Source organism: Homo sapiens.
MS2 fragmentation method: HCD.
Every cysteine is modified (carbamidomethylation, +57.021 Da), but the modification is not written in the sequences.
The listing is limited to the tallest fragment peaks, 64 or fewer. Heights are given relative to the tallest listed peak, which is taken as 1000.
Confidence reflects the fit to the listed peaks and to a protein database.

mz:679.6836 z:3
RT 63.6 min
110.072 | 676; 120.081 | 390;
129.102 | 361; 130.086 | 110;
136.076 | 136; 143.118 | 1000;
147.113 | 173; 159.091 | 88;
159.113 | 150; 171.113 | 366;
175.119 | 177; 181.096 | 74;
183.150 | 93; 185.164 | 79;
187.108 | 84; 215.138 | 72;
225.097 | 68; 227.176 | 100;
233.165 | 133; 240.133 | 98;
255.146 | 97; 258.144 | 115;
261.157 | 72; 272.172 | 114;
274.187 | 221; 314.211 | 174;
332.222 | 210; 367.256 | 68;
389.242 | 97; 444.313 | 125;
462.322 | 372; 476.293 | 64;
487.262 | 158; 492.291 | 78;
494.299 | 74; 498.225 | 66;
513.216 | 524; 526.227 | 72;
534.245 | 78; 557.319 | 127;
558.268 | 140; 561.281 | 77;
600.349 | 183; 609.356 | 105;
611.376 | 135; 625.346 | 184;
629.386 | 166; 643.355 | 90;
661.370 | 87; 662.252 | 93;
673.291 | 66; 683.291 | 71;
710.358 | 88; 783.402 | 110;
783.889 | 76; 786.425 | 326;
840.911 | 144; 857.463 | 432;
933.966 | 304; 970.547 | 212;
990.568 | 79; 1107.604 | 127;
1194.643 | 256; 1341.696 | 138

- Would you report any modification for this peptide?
  None.

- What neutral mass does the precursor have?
  With 1.00728 as the proton mass, (m/z − 1.00728) × 3 = 2036.029 Da.

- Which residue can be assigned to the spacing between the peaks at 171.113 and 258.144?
  The peaks are 87.031 apart, matching serine (S) with residue mass 87.032.

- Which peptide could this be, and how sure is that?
  AVSVDSHFSHLAWINTPR (confident)

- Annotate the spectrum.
  175.119 y1, 272.172 y2, 487.262 y4, 600.349 y5, 786.425 y6, 857.463 y7, 970.547 y8, 1107.604 y9, 1194.643 y10, 1341.696 y11, 783.402 y13++, 840.911 y14++, 933.966 y16++, 171.113 b2, 258.144 b3, 534.245 b10++, 255.146 y2-NH3, 240.133 b3-H2O, 143.118 a2, 159.113 int. VS-CO, 187.108 int. VS, 225.097 int. SH, 110.072 imm. H, 120.081 imm. F, 159.091 imm. W

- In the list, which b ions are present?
  b2, b3 and b10.

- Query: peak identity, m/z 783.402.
  Ion: y13++. m/z: 783.402. Corresponds to the last 13 residues (SHFSHLAWINTPR), charge 2+.